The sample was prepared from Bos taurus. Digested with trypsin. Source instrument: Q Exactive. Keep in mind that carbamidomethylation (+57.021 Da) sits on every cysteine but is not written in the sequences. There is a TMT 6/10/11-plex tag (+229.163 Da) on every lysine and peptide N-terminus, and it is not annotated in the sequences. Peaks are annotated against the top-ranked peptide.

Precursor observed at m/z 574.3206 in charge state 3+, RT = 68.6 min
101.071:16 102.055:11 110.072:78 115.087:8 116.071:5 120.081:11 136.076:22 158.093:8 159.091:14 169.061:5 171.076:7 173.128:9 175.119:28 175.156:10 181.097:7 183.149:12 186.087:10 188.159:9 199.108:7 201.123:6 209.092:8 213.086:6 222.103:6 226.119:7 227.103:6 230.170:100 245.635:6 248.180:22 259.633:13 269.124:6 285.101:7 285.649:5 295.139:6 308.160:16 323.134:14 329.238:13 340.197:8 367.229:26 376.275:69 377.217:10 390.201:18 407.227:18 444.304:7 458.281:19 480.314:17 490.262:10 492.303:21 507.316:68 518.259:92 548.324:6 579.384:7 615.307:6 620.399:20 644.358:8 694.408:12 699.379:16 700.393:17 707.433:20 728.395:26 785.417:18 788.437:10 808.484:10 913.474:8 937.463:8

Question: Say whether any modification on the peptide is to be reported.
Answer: No, there is none to report.

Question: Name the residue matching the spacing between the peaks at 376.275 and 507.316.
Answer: For a gap of 131.041, the match is methionine (M), with residue mass 131.040.

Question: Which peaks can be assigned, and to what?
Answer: 230.170 -> cleaved tag, 518.259 -> b2, 376.275 -> y1, 507.316 -> y2, 728.395 -> b4, 620.399 -> y3, 707.433 -> y4, 390.201 -> b1, 785.417 -> b5, 101.071 -> Q immonium, 808.484 -> y5, 490.262 -> a2, 913.474 -> b6, 615.307 -> b3

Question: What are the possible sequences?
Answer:
1. CQPLGQTSLMK (prob. 0.99)

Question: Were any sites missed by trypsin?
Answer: Missed sites: 0.

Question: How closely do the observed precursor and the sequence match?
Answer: A theoretical m/z of 574.3212 puts the error at -1.0 ppm.

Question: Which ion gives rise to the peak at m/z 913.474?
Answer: The ion observed at m/z 913.474 is b6. It represents the first 6 residues (CQPLGQ), charge 1+.